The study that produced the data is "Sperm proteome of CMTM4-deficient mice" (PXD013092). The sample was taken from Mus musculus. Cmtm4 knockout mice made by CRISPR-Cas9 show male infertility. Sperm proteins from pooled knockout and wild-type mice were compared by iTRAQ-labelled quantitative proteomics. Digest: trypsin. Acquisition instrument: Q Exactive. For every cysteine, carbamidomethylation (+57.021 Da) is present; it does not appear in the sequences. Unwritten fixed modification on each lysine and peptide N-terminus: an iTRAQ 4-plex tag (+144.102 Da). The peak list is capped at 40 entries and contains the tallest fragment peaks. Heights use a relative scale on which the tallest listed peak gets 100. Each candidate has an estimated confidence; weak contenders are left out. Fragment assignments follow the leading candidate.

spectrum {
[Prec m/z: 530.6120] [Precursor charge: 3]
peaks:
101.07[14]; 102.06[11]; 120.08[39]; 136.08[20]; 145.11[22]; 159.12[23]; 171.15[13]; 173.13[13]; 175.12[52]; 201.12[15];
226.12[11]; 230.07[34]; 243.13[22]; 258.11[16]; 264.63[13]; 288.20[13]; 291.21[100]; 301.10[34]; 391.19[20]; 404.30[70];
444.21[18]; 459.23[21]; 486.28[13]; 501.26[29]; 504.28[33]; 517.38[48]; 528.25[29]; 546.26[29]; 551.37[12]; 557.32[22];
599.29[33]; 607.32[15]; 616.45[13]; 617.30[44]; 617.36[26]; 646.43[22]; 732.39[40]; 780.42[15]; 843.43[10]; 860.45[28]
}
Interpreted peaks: 175.12 is y1 +R | 391.19 is y3 +SE | 504.28 is y4 +L | 617.36 is y5 +L | 732.39 is y6 +D | 860.45 is y7 +Q | 459.23 is b3 +DAQ | 546.26 is b4 +S | 617.30 is b5 +A | 843.43 is y7-17 | 528.25 is b4-18 | 599.29 is b5-18 | 101.07 is immonium Q | 102.06 is immonium E | 145.11 is intact tag
Proposed sequence: DAQSAIQDLLSER
Reliability: 0.99
Not ruled out: none
Molecular formula: C63[13C]3H112N19[15N]O25
Theoretical neutral mass: 1588.8178 Da
From protein: Golgin-45 (Blzf1, Q8R2X8)
Location: 245-257
Species: Mus musculus
Measured neutral mass: 1588.814 Da
Stretches of unproven order: D1-Q3, S11-E12